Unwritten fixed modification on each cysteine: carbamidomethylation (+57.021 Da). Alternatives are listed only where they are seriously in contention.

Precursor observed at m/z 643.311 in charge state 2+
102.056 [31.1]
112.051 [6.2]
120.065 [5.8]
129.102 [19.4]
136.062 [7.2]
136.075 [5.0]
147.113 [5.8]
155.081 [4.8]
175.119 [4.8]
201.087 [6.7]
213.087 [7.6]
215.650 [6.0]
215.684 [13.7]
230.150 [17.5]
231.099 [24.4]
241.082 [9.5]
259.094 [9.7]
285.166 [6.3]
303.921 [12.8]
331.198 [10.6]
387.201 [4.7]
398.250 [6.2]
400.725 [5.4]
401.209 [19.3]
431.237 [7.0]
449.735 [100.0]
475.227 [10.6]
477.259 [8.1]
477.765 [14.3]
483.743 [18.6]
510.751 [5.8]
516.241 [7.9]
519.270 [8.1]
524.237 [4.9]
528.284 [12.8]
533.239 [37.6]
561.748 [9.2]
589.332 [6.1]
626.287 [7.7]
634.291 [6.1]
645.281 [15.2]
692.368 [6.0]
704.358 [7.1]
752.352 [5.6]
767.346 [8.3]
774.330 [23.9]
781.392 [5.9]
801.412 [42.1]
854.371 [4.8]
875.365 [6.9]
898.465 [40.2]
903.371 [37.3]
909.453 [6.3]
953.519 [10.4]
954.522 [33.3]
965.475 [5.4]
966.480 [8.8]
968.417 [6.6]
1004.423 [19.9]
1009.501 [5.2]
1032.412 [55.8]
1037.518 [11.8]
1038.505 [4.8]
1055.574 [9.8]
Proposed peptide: QRLPDGNQGAET (confidence 0.99)
Mods: none
Elemental formula: C51H84N18O21
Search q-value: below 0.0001
Neutral mass: 1284.607 Da
Stretches of unproven order: Q1-R2, P4-N7
Assigned peaks:
102.056 y1-H2O
231.099 y2-H2O
483.743 b9²⁺
1037.518 b10
475.227 b9-NH3²⁺
966.480 b9
909.453 b8
285.166 b2
398.250 b3
781.392 b7
120.065 y1
510.751 b10-NH3²⁺
Likely interfering peptide: RTEEEEEEPPDAQTAAK (3+), giving y1 147.113, b3 387.201, b4 516.241, y6 589.332, b5 645.281, y7 704.358, b6 774.330, y8 801.412, y9 898.465, b7 903.371, b8 1032.412

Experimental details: Biological source: Mus musculus. Recorded for this sample: genotype: wild type; health: healthy. Peptides were generated by digestion with trypsin. Fragment spectra were generated by HCD and measured on Q Exactive HF-X.